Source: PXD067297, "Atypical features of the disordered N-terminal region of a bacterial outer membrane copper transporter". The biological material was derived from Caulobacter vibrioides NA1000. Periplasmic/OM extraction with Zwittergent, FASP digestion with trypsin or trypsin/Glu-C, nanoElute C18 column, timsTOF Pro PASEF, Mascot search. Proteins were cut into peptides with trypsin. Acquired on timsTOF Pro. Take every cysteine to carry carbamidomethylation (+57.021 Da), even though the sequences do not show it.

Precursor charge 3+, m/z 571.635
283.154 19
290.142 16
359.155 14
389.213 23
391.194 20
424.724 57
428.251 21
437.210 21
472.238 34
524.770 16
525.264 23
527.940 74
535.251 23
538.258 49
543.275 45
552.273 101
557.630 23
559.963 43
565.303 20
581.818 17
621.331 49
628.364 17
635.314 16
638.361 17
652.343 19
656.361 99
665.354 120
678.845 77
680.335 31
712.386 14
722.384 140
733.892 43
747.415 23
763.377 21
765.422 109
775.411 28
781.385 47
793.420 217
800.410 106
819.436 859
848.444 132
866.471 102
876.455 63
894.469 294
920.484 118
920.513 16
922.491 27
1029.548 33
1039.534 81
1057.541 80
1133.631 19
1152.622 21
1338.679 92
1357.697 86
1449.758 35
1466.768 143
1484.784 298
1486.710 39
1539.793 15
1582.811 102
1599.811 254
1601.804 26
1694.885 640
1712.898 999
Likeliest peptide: LDKDAIHTPGIYVDR - 99%
Theoretical neutral mass: 1711.8893 Da
Cleavages seen: 13 of 14
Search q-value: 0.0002
Organism: Caulobacter vibrioides
Neutral mass: 1711.883 Da
Cleavage: one end was not made by the enzyme
Order not shown by the fragments: D14-R15
Identified fragments:
- 290.142: y2
- 389.213: y3
- 552.273: y4
- 665.354: y5
- 722.384: y6
- 819.436: y7
- 920.484: y8
- 1057.541: y9
- 621.331: y11(2+)
- 678.845: y12(2+)
- 1484.784: y13
- 1599.811: y14
- 800.410: y14(2+)
- 472.238: b4
- 543.275: b5
- 656.361: b6
- 793.420: b7
- 894.469: b8
- 524.770: b10(2+)
- 712.386: b13(2+)
- 535.251: y4-NH3
- 1039.534: y9-H2O
- 1152.622: y10-H2O
- 1338.679: y12-H2O
- 1466.768: y13-H2O
- 733.892: y13-H2O(2+)
- 525.264: b5-H2O
- 638.361: b6-H2O
- 775.411: b7-H2O
- 876.455: b8-H2O
- 628.364: a6
- 765.422: a7
- 866.471: a8
- 1712.898: p
- 359.155: int(DKD)
- 428.251: int(KDAI)